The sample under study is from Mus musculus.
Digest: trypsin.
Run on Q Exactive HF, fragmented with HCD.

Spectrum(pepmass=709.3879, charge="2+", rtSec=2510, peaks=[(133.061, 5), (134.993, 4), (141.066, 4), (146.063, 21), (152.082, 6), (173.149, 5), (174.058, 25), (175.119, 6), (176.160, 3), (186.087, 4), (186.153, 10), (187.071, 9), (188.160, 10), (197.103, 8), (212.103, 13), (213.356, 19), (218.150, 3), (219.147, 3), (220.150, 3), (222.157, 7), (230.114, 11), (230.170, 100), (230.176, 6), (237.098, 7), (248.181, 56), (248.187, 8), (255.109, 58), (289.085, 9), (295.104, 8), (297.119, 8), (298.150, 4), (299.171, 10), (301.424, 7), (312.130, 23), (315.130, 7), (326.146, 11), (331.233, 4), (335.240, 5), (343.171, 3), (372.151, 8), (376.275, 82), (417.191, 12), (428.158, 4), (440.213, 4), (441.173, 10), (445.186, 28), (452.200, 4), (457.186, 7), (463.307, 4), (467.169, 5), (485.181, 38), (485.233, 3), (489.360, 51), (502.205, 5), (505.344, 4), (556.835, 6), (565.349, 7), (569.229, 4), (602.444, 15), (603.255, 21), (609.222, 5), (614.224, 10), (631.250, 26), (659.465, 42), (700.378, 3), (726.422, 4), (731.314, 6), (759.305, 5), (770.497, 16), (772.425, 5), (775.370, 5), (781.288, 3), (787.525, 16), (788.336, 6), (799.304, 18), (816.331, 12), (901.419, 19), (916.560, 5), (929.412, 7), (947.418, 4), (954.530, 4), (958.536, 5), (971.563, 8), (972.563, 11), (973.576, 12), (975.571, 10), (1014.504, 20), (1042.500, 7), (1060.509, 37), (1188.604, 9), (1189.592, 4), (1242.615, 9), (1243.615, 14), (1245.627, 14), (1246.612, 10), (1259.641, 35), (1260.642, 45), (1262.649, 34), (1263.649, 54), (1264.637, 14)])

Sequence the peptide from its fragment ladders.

Precursor at m/z 709.3879 and 2+, hence neutral mass 1416.761 Da.

y series | from C-terminus | start H2O + H+ (19.018):
y1 376.275: +357.257 = K(+229.16)
y2 489.360: +113.085 = L/I
y3 602.444: +113.084 = L/I
y4 659.465: +57.021 = G
y5 787.525: +128.060 = Q
y6 916.560: +129.035 = E
How far from the last y ion to MH+? 501.21 = a gap, left open

From the N-terminus, the b series, with one proton (1.007) as its origin:
b1 174.058: +173.051 = M with the terminal +42.01
b2 289.085: +115.027 = D
b3 445.186: +156.101 = R
b4 502.205: +57.019 = G
b5 631.250: +129.045 = E
b6 759.305: +128.055 = Q
b7 816.331: +57.026 = G
b8 929.412: +113.081 = L/I
b9 1042.500: +113.088 = L/I
What remains between the final b ion and the whole peptide (MH+, less water)? 357.26 = K(+229.16)

So the match is [+42.0106]-MDRGEQGLLK[+229.1629], and its mass works out to 1416.760 Da. Telling L from I takes more than these masses.

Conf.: 99%
Assigned peaks: cleaved tag 230.170, y1 376.275, y2 489.360, y4 659.465, b4-NH3 485.181, b3 445.186, b5 631.250, b1 174.058, a5 603.255, a1 146.063, a9 1014.504, a8 901.419, b7-NH3 799.304, y5 787.525, y5-NH3 770.497, y3 602.444, b7 816.331, a3 417.191, b5-NH3 614.224, int(QGL) 299.171, b2 289.085, int(GEQ-H2O) 297.119, int(GEQG) 372.151, y8++ 565.349, int(GEQ) 315.130, b9 1042.500, b8 929.412, y8-NH3++ 556.835, a7 788.336, a6 731.314, y6 916.560, b4 502.205, b6 759.305, b3-NH3 428.158, parent-H2O++ 700.378, int(RGE) 343.171